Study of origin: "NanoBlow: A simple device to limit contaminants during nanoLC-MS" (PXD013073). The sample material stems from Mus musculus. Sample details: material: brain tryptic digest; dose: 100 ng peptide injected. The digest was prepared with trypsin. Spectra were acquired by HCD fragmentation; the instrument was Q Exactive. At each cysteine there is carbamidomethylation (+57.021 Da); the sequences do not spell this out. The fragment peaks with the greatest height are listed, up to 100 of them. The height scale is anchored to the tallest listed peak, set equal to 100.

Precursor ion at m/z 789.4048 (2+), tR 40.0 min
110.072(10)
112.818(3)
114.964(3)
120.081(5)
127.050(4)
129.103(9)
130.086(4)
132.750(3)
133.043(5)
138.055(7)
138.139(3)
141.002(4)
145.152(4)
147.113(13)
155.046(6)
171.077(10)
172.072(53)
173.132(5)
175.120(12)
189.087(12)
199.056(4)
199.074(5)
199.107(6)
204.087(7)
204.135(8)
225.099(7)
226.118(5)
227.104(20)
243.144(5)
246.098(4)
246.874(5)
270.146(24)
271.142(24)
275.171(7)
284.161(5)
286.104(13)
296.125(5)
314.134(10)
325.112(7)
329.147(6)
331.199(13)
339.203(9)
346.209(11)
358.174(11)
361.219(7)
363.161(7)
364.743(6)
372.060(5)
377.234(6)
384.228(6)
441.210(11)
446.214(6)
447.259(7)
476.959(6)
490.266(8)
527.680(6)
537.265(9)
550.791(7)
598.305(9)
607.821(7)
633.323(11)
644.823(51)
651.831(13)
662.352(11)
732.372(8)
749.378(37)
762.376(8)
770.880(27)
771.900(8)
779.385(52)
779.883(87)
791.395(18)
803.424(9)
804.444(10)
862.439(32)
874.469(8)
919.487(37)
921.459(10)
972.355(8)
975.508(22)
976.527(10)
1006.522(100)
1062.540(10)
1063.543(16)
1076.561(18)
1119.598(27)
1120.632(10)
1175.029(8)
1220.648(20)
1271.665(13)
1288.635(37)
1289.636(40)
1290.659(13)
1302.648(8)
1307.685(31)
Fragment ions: 147.113 is y1+ +K; 275.171 is y3+ +GA; 346.209 is y4+ +A; 447.259 is y5+ +T; 662.352 is y7+ +SQ; 749.378 is y8+ +S; 919.487 is y10+ +GL; 1006.522 is y11+ +S; 1119.598 is y12+ +I; 1220.648 is y13+ +T; 1307.685 is y14+ +S; 172.072 is b2+ +GN; 271.142 is b3+ +V; 358.174 is b4+ +S; 129.103 is y1-H2O+; 130.086 is y1-NH3+; 1290.659 is y14-NH3+; 155.046 is b2-NH3+; 441.210 is b5-H2O+; 243.144 is a3+
Match: GNVSTISGLSSQTAGAK, probability 90%
PTMs: none; Monoisotopic mass: 1576.8057 Da; Mass error: -6.7 ppm; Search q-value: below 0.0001; Protein: Neurobeachin (Nbea, Q9EPN1); Location: 969-985; Observed mass: 1576.795 Da; Order not fixed by the main ion series: G1-N2, G8-L9, S11-Q12, G15-A16